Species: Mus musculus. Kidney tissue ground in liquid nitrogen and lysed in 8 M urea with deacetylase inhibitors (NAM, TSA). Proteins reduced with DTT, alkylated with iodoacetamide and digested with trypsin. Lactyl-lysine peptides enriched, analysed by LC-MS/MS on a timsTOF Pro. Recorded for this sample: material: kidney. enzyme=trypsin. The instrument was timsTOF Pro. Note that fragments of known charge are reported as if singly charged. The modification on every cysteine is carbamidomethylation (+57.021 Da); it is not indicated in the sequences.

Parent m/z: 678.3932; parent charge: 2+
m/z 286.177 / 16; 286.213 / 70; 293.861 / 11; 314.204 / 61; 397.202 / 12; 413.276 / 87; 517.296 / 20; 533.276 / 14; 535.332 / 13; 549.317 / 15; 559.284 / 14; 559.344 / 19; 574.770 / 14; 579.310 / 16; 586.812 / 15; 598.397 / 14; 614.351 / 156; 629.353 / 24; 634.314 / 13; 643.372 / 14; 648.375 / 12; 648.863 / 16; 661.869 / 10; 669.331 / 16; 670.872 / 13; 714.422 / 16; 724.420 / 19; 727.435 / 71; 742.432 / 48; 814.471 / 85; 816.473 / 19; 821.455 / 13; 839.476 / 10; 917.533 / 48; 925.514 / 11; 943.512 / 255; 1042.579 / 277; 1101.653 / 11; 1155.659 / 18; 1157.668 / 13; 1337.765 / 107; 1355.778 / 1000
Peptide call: K(+72.02)LVESLPQEIK, highly likely, 90%
Theoretical neutral mass: 1354.7708 Da | Explained intensity: 82% | Cleavages seen: 7 of 10 | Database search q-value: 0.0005 | From protein: Large ribosomal subunit protein bL12m (Mrpl12, Q9DB15) | Protein positions: 166-176 | Taxon: Mus musculus
Peak assignments: 286.213: a2 | 314.204: b2 | 413.276: b3 | 517.296: y4 | 614.351: y5 | 629.353: b5 | 724.420: b6-18 | 727.435: y6 | 742.432: b6 | 814.471: y7 | 839.476: b7 | 925.514: y8-18 | 943.512: y8 | 1042.579: y9 | 1155.659: y10 | 1355.778: prec